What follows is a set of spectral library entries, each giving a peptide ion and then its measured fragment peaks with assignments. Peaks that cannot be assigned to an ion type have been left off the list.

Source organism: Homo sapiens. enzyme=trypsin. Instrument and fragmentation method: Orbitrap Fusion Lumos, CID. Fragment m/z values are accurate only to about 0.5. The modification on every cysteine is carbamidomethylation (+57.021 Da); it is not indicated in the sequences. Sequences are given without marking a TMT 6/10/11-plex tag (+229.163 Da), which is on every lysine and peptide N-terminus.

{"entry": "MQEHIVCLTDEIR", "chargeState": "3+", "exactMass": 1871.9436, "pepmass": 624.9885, "mz_values": [288.22, 378.26, 417.28, 434.79, 484.35, 489.33, 532.32, 564.39, 618.33, 633.37, 662.42, 729.04, 746.46, 755.44, 793.50, 868.52, 906.51, 967.52, 1005.55, 1006.57, 1118.62], "intensity_values": [1356, 10000, 1005, 5586, 3240, 620, 634, 2681, 1370, 1699, 616, 2283, 1954, 3513, 3389, 709, 5684, 558, 5840, 835, 842], "annotation": ["y2", "b4++", "y3", "b5++", "b6++", "b2", "y4", "b7++", "b3", "y5", "b9-H2O++", "b10++", "y6", "b4", "b11++", "b5", "y7", "b6", "y8", "y8 M+1", "y9"]}
Probability: 99%